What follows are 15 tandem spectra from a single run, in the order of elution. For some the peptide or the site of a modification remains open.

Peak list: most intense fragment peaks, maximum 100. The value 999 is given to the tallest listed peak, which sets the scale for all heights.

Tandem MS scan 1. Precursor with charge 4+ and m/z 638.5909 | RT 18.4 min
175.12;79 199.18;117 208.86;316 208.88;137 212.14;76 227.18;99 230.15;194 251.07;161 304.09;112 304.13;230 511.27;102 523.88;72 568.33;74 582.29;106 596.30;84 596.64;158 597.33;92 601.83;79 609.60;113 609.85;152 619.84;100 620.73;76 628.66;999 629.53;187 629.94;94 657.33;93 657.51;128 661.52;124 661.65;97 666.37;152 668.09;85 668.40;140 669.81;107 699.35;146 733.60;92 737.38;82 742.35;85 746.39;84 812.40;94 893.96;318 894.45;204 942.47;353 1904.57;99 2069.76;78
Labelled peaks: 175.12 is y1 +R, 568.33 is y4 +KQH, 812.40 is y6 +ED, 657.33 is y10++, 893.96 is y14++, 596.30 is y14+++, 942.47 is y15++ +P, 628.66 is y15+++, 699.35 is y17+++ +PD, 227.18 is b2 +LL, 668.40 is b6, 199.18 is a2, 212.14 is internal TK-H2O, 230.15 is internal TK, 596.64 is y14+++ isotope
Match: LLTKPDPPGYRPEKFEDKQHR
Conf.: fairly high
Alternatives: -
Formula: C115H179N33O33; Matched intensity: 46%

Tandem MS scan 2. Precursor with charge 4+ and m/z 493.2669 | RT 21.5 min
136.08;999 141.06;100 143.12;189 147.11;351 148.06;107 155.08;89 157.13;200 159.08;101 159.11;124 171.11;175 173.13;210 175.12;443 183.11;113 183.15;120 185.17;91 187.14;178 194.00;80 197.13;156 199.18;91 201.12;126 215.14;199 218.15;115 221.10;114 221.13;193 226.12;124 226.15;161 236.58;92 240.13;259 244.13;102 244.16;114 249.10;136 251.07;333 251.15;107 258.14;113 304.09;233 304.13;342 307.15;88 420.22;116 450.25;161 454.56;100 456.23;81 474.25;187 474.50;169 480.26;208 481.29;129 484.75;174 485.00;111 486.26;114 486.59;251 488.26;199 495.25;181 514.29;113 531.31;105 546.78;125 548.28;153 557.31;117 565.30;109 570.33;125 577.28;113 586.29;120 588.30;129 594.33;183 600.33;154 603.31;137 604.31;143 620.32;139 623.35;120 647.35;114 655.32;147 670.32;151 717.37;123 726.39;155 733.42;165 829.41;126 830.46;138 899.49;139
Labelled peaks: none
Match: no peptide assigned

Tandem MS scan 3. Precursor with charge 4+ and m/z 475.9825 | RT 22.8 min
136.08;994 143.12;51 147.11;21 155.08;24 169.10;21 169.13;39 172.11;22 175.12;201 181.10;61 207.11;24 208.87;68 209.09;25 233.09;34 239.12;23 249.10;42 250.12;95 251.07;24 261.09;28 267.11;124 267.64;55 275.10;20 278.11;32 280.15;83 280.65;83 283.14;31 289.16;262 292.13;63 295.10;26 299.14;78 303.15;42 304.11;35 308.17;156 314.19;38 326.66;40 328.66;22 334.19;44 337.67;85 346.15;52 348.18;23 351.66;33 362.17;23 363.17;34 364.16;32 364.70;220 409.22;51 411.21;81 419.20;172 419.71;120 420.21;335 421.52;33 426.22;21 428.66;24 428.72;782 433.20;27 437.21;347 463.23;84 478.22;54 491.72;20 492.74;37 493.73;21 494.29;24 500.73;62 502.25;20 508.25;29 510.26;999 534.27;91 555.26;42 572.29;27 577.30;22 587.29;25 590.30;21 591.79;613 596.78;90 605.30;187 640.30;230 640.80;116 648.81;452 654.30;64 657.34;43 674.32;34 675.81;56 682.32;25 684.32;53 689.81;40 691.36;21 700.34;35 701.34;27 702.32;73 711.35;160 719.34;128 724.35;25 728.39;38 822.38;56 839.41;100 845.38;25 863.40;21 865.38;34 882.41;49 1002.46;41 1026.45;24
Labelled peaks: 175.12 is y1 +R, 494.29 is y3 +YR, 657.34 is y4 +Y, 728.39 is y5 +A, 364.70 is y5++, 428.72 is y6++ +Q, 510.26 is y7++ +Y, 591.79 is y8++ +Y, 648.81 is y9++ +N, 684.32 is y10++ +A, 308.17 is b3 +GLH, 437.21 is b4 +E, 534.27 is b5 +P, 267.64 is b5++, 605.30 is b6 +A, 303.15 is b6++, 719.34 is b7 +N, 882.41 is b8 +Y, 314.19 is y2-NH3, 711.35 is y5-NH3, 839.41 is y6-NH3, 420.21 is y6-NH3++, 675.81 is y10-NH3++, 724.35 is y11-NH3++, 419.20 is b4-H2O, 701.34 is b7-H2O, 702.32 is b7-NH3, 351.66 is b7-NH3++, 865.38 is b8-NH3, 433.20 is b8-NH3++, 143.12 is a2, 409.22 is a4, 169.10 is internal PA, 239.12 is internal HE-CO, 249.10 is internal HE-H2O, 250.12 is internal NY-CO, 267.11 is internal HE, 278.11 is internal NY, 283.14 is internal PAN, 292.13 is internal YQ, 346.15 is internal HEP-H2O, 363.17 is internal YQA, 364.16 is internal HEP, 136.08 is Y immonium
Match: GLHEPANYYQAYYRR
Conf.: high
Alternatives: -
Formula: C87H121N25O24; Matched intensity: 72%

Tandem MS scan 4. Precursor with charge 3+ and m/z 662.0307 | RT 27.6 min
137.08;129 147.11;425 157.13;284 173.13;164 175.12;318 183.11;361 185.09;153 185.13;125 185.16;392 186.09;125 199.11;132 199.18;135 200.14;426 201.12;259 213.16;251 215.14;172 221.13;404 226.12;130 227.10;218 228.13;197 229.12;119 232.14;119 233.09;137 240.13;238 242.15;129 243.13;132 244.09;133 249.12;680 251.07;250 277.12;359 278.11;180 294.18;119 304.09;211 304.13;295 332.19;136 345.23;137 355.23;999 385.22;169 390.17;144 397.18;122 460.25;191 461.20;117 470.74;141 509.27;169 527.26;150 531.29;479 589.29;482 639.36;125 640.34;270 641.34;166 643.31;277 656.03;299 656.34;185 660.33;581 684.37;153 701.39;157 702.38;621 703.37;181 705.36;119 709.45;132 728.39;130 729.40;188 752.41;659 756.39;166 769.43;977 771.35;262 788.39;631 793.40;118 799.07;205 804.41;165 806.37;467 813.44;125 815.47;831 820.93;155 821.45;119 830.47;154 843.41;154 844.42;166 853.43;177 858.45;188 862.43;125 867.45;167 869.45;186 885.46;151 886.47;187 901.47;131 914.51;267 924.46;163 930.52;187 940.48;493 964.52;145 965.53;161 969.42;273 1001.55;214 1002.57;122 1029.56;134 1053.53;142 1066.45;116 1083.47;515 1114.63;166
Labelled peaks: 147.11 is y1 +K, 332.19 is y3 +NA, 460.25 is y4 +Q, 589.29 is y5 +E, 702.38 is y6 +L, 815.47 is y7 +L, 729.40 is y13++, 228.13 is b2 +QV, 201.12 is y2-NH3, 684.37 is y6-H2O, 656.34 is y12-H2O++, 397.18 is b4-NH3, 509.27 is b5-H2O, 924.46 is b9-NH3, 1053.53 is b10-NH3, 527.26 is b10-NH3++, 200.14 is a2, 656.03 is prec-H2O+++
Match: QVADLKATNEVLLEQNAK
Conf.: high
Alternatives: -
Formula: C85H146N24O30; Matched intensity: 21%
Probable second peptide in the scan: KGDINDYYNIQEGELGR/3 at m/z 661.99, with 175.12 is y1, 232.14 is y2, 345.23 is y3, 531.29 is y5, 643.31 is b6, 660.33 is y6, 788.39 is y7, 806.37 is b7, 901.47 is y8, 1083.47 is b9

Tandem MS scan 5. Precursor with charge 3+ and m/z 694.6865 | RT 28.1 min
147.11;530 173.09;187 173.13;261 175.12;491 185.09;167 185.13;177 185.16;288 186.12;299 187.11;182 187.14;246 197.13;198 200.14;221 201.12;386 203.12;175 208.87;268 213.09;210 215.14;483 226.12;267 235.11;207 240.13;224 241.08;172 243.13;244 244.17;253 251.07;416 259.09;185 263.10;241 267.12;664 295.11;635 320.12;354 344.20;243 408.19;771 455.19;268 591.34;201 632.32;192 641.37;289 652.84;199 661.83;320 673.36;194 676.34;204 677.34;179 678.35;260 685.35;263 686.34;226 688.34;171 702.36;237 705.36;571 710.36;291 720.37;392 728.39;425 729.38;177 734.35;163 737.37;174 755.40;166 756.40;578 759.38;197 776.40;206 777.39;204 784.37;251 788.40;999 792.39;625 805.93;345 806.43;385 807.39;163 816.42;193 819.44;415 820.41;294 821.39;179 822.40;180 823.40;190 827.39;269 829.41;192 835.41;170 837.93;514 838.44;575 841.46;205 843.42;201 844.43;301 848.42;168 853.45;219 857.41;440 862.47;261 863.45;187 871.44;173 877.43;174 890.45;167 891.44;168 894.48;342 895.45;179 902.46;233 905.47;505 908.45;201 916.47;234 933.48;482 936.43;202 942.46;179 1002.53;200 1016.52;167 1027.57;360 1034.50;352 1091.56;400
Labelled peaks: 175.12 is y1 +R, 1091.56 is y9, 652.84 is y11++ +NV, 710.36 is y12++ +D, 788.40 is y14++ +GV, 837.93 is y15++ +V, 894.48 is y16++ +L, 295.11 is b2 +M(ox)F, 408.19 is b3 +L, 632.32 is b12++, 756.40 is y14-CH4SO++, 805.93 is y15-CH4SO++, 829.41 is y15-NH3++, 344.20 is b3-CH4SO, 267.12 is a2, 806.43 is y15-CH4SO++ isotope, 838.44 is y15++ isotope
Match: M(ox)FLVGVDNVGSKQM(ox)QQIR
Conf.: fairly high
Alternatives: -
Formula: C88H148N26O28S2; Matched intensity: 27%

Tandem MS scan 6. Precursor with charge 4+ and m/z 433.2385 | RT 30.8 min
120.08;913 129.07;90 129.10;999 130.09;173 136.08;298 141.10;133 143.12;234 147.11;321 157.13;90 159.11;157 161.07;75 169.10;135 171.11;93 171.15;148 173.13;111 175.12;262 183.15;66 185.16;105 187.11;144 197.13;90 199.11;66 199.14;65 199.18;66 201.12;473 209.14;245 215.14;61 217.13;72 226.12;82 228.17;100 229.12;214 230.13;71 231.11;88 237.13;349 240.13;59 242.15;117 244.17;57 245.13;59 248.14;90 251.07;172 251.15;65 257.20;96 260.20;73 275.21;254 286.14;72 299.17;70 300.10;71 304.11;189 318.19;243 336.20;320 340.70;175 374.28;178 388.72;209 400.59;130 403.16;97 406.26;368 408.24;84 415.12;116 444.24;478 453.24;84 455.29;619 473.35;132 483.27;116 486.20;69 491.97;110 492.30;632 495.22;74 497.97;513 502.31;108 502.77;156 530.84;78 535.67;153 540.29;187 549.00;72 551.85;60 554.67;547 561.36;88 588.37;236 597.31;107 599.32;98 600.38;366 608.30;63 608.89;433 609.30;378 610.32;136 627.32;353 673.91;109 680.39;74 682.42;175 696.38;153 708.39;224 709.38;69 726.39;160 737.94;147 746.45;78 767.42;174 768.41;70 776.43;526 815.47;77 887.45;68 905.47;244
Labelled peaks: 147.11 is y1 +K, 275.21 is y2 +K, 374.28 is y3 +V, 473.35 is y4 +V, 588.37 is y5 +D, 776.43 is y7 +GM, 388.72 is y7++, 905.47 is y8 +E, 453.24 is y8++, 502.77 is y9++ +V, 237.13 is b2 +HV, 336.20 is b3 +V, 483.27 is b4 +F, 540.29 is b5 +G, 627.32 is b6 +S, 726.39 is b7 +V, 129.10 is y1-H2O, 130.09 is y1-NH3, 257.20 is y2-H2O, 444.24 is y8-H2O++, 318.19 is b3-H2O, 708.39 is b7-H2O, 209.14 is a2, 286.14 is internal VEG, 403.16 is internal GMDV, 120.08 is F immonium
Match: HVVFGSVVEGMDVVKK
Conf.: high
Alternatives: -
Formula: C78H128N20O22S; Matched intensity: 39%

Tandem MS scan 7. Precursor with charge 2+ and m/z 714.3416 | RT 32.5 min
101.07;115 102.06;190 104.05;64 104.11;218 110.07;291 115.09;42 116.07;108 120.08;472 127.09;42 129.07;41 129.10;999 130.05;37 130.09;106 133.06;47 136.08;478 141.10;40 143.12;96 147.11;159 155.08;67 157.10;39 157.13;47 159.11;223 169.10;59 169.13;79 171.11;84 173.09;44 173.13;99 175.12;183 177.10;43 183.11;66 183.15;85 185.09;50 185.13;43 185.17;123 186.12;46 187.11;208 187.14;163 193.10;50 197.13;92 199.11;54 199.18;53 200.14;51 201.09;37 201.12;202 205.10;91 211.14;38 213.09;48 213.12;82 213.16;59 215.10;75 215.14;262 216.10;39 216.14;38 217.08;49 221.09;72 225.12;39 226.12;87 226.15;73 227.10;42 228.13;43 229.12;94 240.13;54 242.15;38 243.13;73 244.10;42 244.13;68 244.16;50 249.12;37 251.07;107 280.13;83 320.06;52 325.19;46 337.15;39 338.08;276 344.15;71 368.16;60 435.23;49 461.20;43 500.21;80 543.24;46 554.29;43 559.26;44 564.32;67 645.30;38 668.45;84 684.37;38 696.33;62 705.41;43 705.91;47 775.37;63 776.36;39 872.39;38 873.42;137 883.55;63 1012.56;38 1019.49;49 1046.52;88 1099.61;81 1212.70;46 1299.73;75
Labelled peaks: none
Match: no peptide assigned

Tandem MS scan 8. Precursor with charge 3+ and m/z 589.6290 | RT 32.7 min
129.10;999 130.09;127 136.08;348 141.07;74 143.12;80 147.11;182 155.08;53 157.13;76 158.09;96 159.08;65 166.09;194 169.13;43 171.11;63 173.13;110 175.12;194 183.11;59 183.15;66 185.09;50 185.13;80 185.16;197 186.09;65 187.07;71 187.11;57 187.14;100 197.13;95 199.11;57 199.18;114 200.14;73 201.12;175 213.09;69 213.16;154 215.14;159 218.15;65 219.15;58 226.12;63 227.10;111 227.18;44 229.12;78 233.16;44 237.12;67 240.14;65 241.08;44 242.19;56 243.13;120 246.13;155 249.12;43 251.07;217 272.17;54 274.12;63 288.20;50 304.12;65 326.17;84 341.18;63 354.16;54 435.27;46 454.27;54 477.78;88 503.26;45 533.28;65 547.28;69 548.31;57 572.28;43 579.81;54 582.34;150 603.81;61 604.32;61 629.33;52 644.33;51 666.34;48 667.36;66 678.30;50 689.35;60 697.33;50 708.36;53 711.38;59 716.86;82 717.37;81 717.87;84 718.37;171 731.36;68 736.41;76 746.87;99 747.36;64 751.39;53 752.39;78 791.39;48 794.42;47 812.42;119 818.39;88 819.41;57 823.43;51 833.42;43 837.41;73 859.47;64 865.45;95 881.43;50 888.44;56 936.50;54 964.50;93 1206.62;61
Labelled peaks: 175.12 is y1 +R, 503.26 is y4 +QEA, 731.36 is y6 +LD, 579.81 is y10++, 644.33 is y11++ +E, 717.87 is y12++ +F, 791.39 is y13++ +F, 186.09 is b2 +NA, 477.78 is y8-H2O++, 158.09 is a2
Match: NAFFEEGIKLDQEAR
Conf.: fairly high
Alternatives: -
Formula: C78H119N21O26; Matched intensity: 9%

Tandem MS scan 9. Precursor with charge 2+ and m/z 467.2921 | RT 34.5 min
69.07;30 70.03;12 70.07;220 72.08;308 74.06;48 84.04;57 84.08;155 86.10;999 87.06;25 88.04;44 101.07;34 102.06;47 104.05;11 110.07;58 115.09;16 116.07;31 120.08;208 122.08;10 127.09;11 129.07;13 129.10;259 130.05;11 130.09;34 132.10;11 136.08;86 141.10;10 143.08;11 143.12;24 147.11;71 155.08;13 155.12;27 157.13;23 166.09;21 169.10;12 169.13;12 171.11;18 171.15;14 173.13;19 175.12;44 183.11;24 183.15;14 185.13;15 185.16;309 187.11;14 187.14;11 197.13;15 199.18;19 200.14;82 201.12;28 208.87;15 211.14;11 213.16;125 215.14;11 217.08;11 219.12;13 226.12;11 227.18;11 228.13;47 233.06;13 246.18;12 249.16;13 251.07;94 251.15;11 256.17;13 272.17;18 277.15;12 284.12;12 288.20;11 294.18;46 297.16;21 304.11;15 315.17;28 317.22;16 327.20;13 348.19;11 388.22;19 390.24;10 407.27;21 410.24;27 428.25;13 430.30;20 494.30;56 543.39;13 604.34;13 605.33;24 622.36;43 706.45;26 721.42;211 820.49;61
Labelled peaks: 147.11 is y1 +K, 294.18 is y2 +F, 407.27 is y3 +L, 494.30 is y4 +S, 622.36 is y5 +Q, 721.42 is y6 +V, 820.49 is y7 +V, 213.16 is b2 +IV, 129.10 is y1-H2O, 130.09 is y1-NH3, 277.15 is y2-NH3, 390.24 is y3-NH3, 604.34 is y5-H2O, 605.33 is y5-NH3, 185.16 is a2, 173.13 is internal SL-CO, 183.11 is internal SL-H2O, 200.14 is internal VQ-CO, 201.12 is internal SL, 228.13 is internal VQ, 297.16 is internal VQS-H2O, 315.17 is internal VQS, 327.20 is internal VVQ, 348.19 is internal SLF, 428.25 is internal VQSL, 72.08 is V immonium, 84.04 is Q-NH3 immonium, 84.08 is K-NH3 immonium, 86.10 is L/I immonium, 101.07 is Q immonium, 120.08 is F immonium
Match: IVVQSLFK
Conf.: high
Alternatives: -
Formula: C45H76N10O11; Matched intensity: 70%

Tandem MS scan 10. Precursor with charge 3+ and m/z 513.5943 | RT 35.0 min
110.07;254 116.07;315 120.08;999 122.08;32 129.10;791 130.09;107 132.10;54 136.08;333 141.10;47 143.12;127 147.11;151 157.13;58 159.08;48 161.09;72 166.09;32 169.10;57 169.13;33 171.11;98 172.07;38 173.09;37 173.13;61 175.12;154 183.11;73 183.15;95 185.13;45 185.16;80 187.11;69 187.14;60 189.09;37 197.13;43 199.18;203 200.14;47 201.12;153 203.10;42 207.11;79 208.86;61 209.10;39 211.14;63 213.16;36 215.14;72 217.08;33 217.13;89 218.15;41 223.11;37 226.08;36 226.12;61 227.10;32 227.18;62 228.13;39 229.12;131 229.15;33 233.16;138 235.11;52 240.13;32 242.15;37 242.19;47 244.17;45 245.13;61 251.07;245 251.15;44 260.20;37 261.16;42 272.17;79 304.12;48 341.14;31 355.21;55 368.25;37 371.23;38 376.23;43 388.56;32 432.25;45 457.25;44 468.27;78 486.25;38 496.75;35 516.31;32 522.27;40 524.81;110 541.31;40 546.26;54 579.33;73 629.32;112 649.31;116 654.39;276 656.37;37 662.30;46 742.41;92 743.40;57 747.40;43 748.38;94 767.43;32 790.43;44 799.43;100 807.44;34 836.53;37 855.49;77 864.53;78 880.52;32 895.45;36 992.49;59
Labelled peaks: none
Match: unknown

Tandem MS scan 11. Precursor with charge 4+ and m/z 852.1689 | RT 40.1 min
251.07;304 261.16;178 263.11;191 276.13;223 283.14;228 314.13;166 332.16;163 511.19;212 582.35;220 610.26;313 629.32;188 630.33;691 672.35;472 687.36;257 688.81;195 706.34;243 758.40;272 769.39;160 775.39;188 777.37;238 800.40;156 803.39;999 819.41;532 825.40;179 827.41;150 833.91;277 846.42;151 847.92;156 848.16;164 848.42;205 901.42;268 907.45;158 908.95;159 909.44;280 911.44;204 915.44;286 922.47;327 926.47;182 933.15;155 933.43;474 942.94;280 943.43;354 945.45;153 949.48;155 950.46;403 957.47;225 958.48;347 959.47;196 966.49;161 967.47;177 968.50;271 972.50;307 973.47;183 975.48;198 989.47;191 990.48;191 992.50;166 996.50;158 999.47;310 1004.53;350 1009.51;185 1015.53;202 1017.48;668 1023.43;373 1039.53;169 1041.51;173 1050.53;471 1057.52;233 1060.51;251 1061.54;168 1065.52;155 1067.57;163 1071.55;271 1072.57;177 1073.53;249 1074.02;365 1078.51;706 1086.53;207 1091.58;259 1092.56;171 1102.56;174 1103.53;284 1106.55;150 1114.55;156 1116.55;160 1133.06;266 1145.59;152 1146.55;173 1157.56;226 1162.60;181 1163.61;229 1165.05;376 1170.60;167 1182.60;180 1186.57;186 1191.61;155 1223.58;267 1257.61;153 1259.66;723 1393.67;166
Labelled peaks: 706.34 is y6, 819.41 is y7 +L, 1004.53 is y9 +GK, 1091.58 is y10 +S, 1162.60 is y11 +A, 1259.66 is y12 +P, 630.33 is y12++, 511.19 is b5, 610.26 is b6 +V, 992.50 is b10, 769.39 is b14++, 833.91 is b15++ +E, 915.44 is b16++ +Y, 1017.48 is b18++ +FG, 1074.02 is b19++ +L, 1145.59 is y11-NH3, 926.47 is y17-NH3++, 990.48 is y18-NH3++, 825.40 is b15-NH3++, 1065.52 is b19-NH3++, 847.92 is prec-NH3++++, 848.16 is prec-NH3++++ isotope, 1163.61 is y11 isotope
Match: SGNHDVPTAIRNFQEYFGLPASGKLDDSTIR
Conf.: fairly high
Alternatives: -
Formula: C149H229N43O49; Matched intensity: 27%

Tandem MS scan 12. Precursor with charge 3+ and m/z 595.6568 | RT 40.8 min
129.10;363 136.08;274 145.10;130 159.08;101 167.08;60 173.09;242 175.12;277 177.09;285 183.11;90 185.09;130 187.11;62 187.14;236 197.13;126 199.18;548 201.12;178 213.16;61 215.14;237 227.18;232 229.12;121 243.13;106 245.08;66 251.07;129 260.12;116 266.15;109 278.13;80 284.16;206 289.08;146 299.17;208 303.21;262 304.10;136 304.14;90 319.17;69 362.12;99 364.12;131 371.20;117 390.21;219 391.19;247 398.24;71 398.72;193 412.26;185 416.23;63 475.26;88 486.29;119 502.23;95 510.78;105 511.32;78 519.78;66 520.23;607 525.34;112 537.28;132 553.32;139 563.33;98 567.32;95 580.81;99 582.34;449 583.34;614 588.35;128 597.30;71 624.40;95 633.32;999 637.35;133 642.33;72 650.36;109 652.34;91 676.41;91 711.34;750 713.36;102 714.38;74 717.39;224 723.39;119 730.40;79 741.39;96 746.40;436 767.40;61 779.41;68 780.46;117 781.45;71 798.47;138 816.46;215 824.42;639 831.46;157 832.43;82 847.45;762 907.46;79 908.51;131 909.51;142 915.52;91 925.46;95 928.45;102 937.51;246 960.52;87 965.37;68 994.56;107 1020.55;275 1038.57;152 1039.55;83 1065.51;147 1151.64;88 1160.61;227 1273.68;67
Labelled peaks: 175.12 is y1 +R, 303.21 is y2 +K, 475.26 is y4 +GD, 588.35 is y5 +I, 717.39 is y6 +E, 816.46 is y7 +V, 915.52 is y8 +V, 1160.61 is y11 +GGM, 580.81 is y11++, 1273.68 is y12 +I, 637.35 is y12++, 730.40 is y14++ +SV, 229.12 is b2 +ID, 201.12 is a2
Match: IDPSVIGGMVVEIGDKR
Conf.: fairly high
Alternatives: -
Formula: C77H133N21O25S; Matched intensity: 12%
Probable second peptide in the scan: GPVREGDILTLLESER/3 at m/z 595.32, with 391.19 is y3, 520.23 is y4, 633.32 is y5, 711.34 is b7, 746.40 is y6, 824.42 is b8, 847.45 is y7, 937.51 is b9, 1151.64 is b11

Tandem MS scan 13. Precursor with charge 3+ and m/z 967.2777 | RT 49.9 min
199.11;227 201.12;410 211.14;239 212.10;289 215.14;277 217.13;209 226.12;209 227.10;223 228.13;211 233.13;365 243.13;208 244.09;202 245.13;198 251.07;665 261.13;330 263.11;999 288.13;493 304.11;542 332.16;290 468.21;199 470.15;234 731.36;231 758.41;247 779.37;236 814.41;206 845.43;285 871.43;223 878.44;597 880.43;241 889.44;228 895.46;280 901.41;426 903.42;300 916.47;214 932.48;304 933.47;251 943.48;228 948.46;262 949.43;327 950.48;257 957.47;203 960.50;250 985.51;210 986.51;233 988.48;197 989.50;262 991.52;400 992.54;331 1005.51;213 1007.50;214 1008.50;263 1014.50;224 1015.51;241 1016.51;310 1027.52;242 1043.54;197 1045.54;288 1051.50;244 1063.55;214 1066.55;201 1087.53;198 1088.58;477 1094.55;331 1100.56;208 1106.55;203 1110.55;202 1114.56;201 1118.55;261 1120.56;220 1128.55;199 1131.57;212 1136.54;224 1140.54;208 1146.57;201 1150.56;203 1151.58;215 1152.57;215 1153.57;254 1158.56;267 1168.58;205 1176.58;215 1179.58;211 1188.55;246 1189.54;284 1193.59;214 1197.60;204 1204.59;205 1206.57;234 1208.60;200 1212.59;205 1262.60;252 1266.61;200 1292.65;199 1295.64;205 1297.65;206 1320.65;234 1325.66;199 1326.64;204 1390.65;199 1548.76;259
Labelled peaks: none
Match: no reliable match

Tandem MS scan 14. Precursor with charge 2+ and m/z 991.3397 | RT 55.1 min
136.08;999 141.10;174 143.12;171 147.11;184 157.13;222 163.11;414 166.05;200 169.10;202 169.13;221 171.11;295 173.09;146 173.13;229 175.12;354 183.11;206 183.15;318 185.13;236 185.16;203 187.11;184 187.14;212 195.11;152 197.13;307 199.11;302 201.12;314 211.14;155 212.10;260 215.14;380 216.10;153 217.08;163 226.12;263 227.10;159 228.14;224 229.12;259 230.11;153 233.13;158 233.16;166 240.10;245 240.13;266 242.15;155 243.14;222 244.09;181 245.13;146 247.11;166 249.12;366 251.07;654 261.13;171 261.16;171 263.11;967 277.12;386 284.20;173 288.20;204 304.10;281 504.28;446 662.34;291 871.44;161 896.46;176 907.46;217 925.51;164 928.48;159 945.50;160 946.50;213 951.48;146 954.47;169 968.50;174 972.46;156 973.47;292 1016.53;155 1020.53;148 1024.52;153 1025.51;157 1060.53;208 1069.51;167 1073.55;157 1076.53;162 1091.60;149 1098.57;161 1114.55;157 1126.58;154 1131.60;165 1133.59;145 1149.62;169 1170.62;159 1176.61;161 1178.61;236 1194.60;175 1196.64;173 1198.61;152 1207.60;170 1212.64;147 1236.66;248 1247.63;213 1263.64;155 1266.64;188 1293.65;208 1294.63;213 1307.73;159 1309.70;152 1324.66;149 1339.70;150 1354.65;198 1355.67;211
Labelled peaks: none
Match: unidentified

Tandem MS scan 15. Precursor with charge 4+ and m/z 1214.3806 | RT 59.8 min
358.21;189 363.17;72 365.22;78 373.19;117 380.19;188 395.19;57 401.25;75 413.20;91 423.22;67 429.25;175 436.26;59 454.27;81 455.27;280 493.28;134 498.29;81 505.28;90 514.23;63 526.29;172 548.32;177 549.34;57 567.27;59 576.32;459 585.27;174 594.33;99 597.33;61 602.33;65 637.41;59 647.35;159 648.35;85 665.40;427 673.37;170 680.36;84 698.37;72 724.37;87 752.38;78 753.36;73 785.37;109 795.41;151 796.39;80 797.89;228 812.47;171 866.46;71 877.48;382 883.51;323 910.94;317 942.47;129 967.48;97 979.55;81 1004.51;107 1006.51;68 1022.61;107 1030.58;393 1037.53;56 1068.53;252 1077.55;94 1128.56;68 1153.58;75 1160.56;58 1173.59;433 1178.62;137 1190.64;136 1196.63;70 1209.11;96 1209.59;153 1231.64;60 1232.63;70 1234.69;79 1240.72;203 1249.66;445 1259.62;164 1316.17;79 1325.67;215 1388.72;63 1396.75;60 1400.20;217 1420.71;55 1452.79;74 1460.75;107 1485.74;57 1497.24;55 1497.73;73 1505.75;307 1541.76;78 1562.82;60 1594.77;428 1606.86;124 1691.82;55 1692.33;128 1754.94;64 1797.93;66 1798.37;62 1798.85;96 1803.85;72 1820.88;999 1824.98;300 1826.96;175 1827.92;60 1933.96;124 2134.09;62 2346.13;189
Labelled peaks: none
Match: no confident match

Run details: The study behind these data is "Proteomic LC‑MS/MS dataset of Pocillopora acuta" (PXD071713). Sample source (organism): Pocillopora acuta. Recorded for this sample: material: whole larvae (pool of 10); time: planula larva. The digest was prepared with trypsin. Data were collected with HCD fragmentation on Q Exactive HF.